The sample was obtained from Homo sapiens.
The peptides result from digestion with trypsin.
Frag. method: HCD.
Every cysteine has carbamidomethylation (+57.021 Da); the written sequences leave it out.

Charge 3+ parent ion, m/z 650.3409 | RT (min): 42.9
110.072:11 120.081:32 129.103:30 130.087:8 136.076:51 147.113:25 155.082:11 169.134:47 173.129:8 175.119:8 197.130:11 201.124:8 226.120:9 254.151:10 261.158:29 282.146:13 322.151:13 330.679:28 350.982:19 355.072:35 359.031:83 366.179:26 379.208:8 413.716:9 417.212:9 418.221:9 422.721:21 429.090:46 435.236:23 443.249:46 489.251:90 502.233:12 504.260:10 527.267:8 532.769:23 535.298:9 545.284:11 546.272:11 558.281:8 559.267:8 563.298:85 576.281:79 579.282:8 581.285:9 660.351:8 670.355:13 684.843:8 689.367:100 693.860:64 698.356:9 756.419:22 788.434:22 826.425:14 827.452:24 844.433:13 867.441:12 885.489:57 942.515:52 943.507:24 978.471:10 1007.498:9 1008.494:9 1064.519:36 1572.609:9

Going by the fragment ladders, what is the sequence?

Precursor neutral mass is 1948.001 Da (m/z 650.3409, charge state 3+).

We read the y series from the C-terminus, starting from water plus a proton (19.018):
y1 147.113: +128.095 = K
y2 261.158: +114.045 = N
y4 489.251: +228.093 = perhaps D + L/I, or E + V, or M + P, or N + N (order unknown)
y5 576.281: +87.030 = S
y6 689.367: +113.086 = L/I
y7 788.434: +99.067 = V
y8 885.489: +97.055 = P
y9 942.515: +57.026 = G
From the final y ion to the whole peptide (MH+): 1006.49 = a gap (residues unknown)

We read the b series from the N-terminus, starting from a proton (1.007):
b? 322.151: +321.144 = a gap (residues unknown)
b? 435.236: +113.085 = L/I
b? 563.298: +128.062 = Q
b? 660.351: +97.053 = P
b? 844.433: +184.082 = perhaps P + S (order unknown)
b? 1007.498: +163.065 = Y
b? 1064.519: +57.021 = G

Combined: [gap 321.144]LQP[gap 184.082]YGPVLS[gap 228.093]NK. These steps give only the mass of each gap. Read L as L or I.

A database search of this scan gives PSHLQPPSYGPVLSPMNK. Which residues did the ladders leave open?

321.144: PSH, 321.144 by calculation
184.082: PS, 184.085 by calculation
228.093: PM, 228.093 by calculation
Calculated mass 1947.988 Da; observed 1948.001 Da.

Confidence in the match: very strong
Labelled peaks: 110.072 (imm H) | 129.103 (y1-H2O) | 130.087 (y1-NH3) | 136.076 (imm Y) | 147.113 (y1) | 155.082 (internal GP) | 169.134 (internal PV-CO) | 173.129 (internal LS-CO) | 197.130 (internal PV) | 201.124 (internal LS) | 226.120 (internal QP) | 254.151 (internal GPV) | 261.158 (y2) | 282.146 (b5++) | 322.151 (b3) | 330.679 (b6++) | 379.208 (b7++) | 413.716 (b8-H2O++) | 417.212 (internal YGPV) | 422.721 (b8++) | 435.236 (b4) | 443.249 (y8++) | 489.251 (y4) | 502.233 (internal PPSYG) | 504.260 (b9++) | 532.769 (b10++) | 535.298 (a5) | 545.284 (b5-H2O) | 546.272 (b5-NH3) | 558.281 (y5-H2O) | 563.298 (b5) | 576.281 (y5) | 581.285 (b11++) | 660.351 (b6) | 689.367 (y6) | 693.860 (y13++) | 788.434 (y7) | 826.425 (b8-H2O) | 844.433 (b8) | 885.489 (y8) | 942.515 (y9) | 1007.498 (b9) | 1008.494 (b9 isotope) | 1064.519 (b10)